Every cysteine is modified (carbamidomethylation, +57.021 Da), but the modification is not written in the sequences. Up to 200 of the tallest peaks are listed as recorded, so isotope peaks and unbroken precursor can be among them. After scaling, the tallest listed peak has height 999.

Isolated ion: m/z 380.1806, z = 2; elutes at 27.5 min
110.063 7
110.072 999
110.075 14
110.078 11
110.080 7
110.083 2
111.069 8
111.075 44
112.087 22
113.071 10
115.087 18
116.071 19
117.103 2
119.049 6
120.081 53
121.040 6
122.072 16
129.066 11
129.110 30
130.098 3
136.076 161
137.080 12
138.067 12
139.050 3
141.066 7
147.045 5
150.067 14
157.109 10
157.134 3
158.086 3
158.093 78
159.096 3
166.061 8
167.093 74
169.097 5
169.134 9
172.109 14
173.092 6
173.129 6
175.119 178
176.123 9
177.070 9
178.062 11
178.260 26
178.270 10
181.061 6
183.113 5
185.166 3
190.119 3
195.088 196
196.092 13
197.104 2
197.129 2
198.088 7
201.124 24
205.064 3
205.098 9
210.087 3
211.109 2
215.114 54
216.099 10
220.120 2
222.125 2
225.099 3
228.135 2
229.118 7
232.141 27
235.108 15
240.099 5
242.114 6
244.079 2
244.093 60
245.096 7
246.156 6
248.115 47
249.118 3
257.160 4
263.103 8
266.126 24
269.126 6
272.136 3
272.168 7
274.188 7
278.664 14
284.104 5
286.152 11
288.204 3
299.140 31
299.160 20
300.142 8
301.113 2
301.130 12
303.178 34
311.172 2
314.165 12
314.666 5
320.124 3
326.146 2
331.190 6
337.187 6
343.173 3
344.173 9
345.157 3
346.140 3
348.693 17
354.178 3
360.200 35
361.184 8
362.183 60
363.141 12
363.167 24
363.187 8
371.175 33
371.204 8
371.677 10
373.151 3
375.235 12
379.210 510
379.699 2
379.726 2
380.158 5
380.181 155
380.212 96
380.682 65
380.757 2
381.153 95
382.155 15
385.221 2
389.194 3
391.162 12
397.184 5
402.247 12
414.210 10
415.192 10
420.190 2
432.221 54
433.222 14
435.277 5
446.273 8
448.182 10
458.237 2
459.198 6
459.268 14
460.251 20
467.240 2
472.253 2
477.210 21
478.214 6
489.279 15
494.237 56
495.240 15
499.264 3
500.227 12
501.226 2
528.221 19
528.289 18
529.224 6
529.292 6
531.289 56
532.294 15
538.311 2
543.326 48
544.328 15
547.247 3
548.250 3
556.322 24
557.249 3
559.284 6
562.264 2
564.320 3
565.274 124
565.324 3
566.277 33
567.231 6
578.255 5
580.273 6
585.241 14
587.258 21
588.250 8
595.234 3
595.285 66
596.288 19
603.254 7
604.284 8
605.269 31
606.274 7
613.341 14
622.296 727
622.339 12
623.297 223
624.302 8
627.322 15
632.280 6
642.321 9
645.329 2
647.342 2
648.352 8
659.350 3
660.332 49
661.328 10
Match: HGADFGR
Confidence: 99%
PTMs: none
Elemental formula: C32H46N12O10
Calculated mass: 758.3460 Da
Bonds covered: 5 of 6
Protein: Hypothetical conserved protein (RHE_CH03066, Q2K5Q3)
Protein positions: 59-65
Neutral mass: 758.347 Da
Marked peaks: 175.119 = y1, 232.141 = y2, 494.237 = y4, 565.274 = y5, 622.296 = y6, 195.088 = b2, 266.126 = b3, 528.221 = b5, 585.241 = b6, 157.109 = y1-H2O, 158.093 = y1-NH3, 215.114 = y2-NH3, 362.183 = y3-NH3, 477.210 = y4-NH3, 604.284 = y6-H2O, 605.269 = y6-NH3, 248.115 = b3-H2O, 363.141 = b4-H2O, 567.231 = b6-H2O, 167.093 = a2, 500.227 = a5, 557.249 = a6, 371.175 = precursor-H2O 2+, 380.181 = precursor 2+, 129.066 = GA internal, 205.098 = FG internal, 235.108 = DF-CO internal, 244.093 = GAD internal, 263.103 = DF internal, 320.124 = DFG internal, 391.162 = GADF internal, 110.072 = H immonium, 112.087 = R-NH3 immonium, 120.081 = F immonium, 159.096 = y1-NH3 isotope, 176.123 = y1 isotope, 196.092 = b2 isotope, 245.096 = GAD internal isotope, 249.118 = b3-H2O isotope, 363.187 = y3-NH3 isotope, 371.677 = precursor-H2O 2+ isotope, 380.682 = precursor 2+ isotope, 478.214 = y4-NH3 isotope, 495.240 = y4 isotope, 501.226 = a5 isotope, 529.224 = b5 isotope, 566.277 = y5 isotope, 606.274 = y6-NH3 isotope, 623.297 = y6 isotope, 624.302 = y6 2nd isotope

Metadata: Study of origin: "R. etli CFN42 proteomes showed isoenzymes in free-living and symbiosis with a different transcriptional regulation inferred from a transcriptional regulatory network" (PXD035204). Organism(s): Rhizobium etli CFN 42. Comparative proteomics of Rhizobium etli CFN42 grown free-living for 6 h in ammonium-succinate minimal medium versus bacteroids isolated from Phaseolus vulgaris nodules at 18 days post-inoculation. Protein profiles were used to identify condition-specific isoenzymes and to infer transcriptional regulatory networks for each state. Experimental condition: strain: CFN42; material: free-living cells; setting: free-living culture; time: 6 h growth; medium: minimal medium with ammonium chloride and succinate. Digestion enzyme: trypsin. Acquisition: HCD on LTQ.